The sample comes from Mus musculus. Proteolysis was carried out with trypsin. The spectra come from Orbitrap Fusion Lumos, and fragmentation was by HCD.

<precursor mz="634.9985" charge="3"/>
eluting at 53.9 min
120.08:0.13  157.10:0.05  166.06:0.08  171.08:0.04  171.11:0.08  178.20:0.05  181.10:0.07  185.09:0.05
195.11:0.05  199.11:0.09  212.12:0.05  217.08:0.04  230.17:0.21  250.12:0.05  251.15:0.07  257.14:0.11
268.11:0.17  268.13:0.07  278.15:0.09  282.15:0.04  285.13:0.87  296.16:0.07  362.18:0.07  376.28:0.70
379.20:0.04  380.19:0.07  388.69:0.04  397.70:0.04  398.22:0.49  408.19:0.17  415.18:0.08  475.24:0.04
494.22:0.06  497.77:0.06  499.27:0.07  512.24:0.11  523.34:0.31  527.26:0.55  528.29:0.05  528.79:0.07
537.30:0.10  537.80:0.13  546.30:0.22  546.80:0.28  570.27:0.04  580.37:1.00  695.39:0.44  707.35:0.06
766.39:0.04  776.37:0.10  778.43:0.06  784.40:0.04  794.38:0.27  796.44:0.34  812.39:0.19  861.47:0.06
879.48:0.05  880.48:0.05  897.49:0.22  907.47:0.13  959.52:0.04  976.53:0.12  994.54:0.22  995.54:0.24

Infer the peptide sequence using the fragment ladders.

The precursor's neutral mass is 1901.974 Da, given m/z 634.9985 and charge 3+.

y series, C-terminal residue first, counted from water plus a proton (19.018):
y1 376.28: +357.26 = K(+229.16)
y2 523.34: +147.06 = F
y3 580.37: +57.03 = G
y4 695.39: +115.02 = D
y5 796.44: +101.05 = T
y6 897.49: +101.05 = T
y7 994.54: +97.05 = P
Interval from the last y ion to the full peptide (MH+): 908.44 = a gap, left open

In the b series, reading runs from the N-terminus and begins at a proton (1.007):
b2 285.13: +284.12 = a gap consistent with F + H
b3 398.22: +113.09 = L/I
b4 527.26: +129.04 = E
b 812.39: +285.13 = a gap consistent with E + R, or V + W

b 812.39 plus y 994.54 differs from the neutral mass plus two protons by 97.06 = P

Together the steps give [284.12]LE[285.13]PPTTDGFK[TMT6plex], with each open stretch written as its mass. L = Leu or Ile.

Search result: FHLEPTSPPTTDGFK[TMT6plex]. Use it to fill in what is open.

The gap of 284.12 is FH, calculated 284.127.
The gap of 285.13 is PTS, calculated 285.132.
The peptide's calculated mass is 1901.973 Da.

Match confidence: high
Identified fragments:
376.28 y1
523.34 y2
580.37 y3
695.39 y4
796.44 y5
897.49 y6
994.54 y7
497.77 y7 2+
546.30 y8 2+
285.13 b2
398.22 b3
527.26 b4
812.39 b7
778.43 y5-H2O
879.48 y6-H2O
976.53 y7-H2O
537.30 y8-H2O 2+
707.35 b6-H2O
794.38 b7-H2O
397.70 b7-H2O 2+
257.14 a2
499.27 a4
784.40 a7
157.10 internal SP-CO
171.11 internal PT-CO
181.10 internal PT-H2O
185.09 internal SP
195.11 internal PP
199.11 internal PT
217.08 internal TD
251.15 internal HL
278.15 internal PPT-H2O
282.15 internal SPP
296.16 internal PPT
362.18 internal HLE-H2O
380.19 internal HLE
415.18 internal EPTS
512.24 internal PPTTD
120.08 imm. F
230.17 tag ion
537.80 y8-H2O 2+ isotope
546.80 y8 2+ isotope
880.48 y6-H2O isotope
995.54 y7 isotope